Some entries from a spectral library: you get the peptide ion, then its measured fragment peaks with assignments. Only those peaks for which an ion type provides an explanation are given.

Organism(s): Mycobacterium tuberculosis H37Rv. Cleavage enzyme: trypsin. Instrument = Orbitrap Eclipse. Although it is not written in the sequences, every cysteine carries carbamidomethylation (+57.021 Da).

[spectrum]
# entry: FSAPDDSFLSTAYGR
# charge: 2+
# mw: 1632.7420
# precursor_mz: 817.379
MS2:
mz:120.081 ab:34 = immonium F
mz:207.113 ab:14 = a2
mz:213.087 ab:21 = int PD
mz:217.097 ab:75 = b2-H2O
mz:232.141 ab:15 = y2
mz:235.108 ab:14 = b2
mz:288.135 ab:30 = b3-H2O
mz:328.115 ab:50 = int PDD
mz:395.205 ab:19 = y3
mz:415.147 ab:21 = int PDDS
mz:466.242 ab:19 = y4
mz:562.217 ab:16 = int PDDSF
mz:567.290 ab:27 = y5
mz:654.322 ab:100 = y6
mz:655.805 ab:13 = y12-H2O++
mz:656.312 ab:17 = y12-H2O++ iso1
mz:664.812 ab:70 = y12++
mz:675.300 ab:11 = int PDDSFL
mz:700.331 ab:18 = y13++
mz:700.832 ab:20 = y13++ iso1
mz:767.406 ab:77 = y7
mz:914.474 ab:47 = y8
mz:1001.507 ab:53 = y9
mz:1116.532 ab:41 = y10
mz:1231.561 ab:43 = y11
mz:1328.612 ab:85 = y12
mz:1329.615 ab:85 = y12 iso1
Chance of being right: 99%

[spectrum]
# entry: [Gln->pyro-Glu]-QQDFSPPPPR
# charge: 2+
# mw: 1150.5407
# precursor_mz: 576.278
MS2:
mz:120.080 ab:18 = immonium F
mz:235.106 ab:8 = int FS
mz:240.098 ab:16 = b2
mz:282.169 ab:27 = y5++
mz:332.121 ab:8 = int DFS-H2O
mz:338.099 ab:7 = b3-NH3
mz:350.135 ab:8 = int DFS
mz:355.125 ab:57 = b3
mz:369.224 ab:16 = y3
mz:466.277 ab:36 = y4
mz:563.331 ab:100 = y5
mz:650.363 ab:39 = y6
Chance of being right: 99%